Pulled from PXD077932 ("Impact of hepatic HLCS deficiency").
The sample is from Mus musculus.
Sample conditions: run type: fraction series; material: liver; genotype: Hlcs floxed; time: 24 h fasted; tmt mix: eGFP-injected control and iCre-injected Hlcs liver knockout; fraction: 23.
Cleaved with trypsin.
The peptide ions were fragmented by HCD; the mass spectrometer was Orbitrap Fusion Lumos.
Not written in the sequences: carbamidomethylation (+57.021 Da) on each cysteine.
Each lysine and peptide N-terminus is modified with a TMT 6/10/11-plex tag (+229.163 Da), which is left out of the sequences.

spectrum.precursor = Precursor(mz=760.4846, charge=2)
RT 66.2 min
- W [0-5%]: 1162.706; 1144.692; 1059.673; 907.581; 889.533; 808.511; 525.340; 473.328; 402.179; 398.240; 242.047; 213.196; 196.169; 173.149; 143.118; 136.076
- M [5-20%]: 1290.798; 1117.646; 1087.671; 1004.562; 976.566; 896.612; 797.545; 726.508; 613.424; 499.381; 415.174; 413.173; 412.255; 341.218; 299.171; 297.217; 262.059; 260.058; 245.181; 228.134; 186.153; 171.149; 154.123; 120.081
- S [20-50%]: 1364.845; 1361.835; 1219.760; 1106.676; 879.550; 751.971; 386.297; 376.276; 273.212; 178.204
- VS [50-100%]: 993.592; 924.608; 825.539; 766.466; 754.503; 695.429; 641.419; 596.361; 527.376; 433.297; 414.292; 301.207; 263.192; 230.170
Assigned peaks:
y1	376.276
y2	433.297
y3	596.361
y4	695.429
y5	766.466
y6	879.550
y7	993.592
y8	1106.676
y9	1219.760
b1	301.207
b2	414.292
b3	527.376
b4	641.419
b5	754.503
b6	825.539
b7	924.608
b8	1087.671
b9	1144.692
y7-17	976.566
b6-17	808.511
b7-17	907.581
a1	273.212
a2	386.297
a3	499.381
a4	613.424
a5	726.508
a6	797.545
a7	896.612
a8	1059.673
p-17^2	751.971
int(IN)	228.134
int(NLA)	299.171
int(IIN)	341.218
int(NLAV)	398.240
int(INLA)	412.255
Imm-Y	136.076
cleaved tag	230.170
Ranking:
  AIINLAVYGK, 99%
Mass error: +0.5 ppm | Protein match: Carboxypeptidase Q (Cpq, Q9WVJ3) | Position in protein: 47-56 | Species: Mus musculus | Order not shown by the fragments: none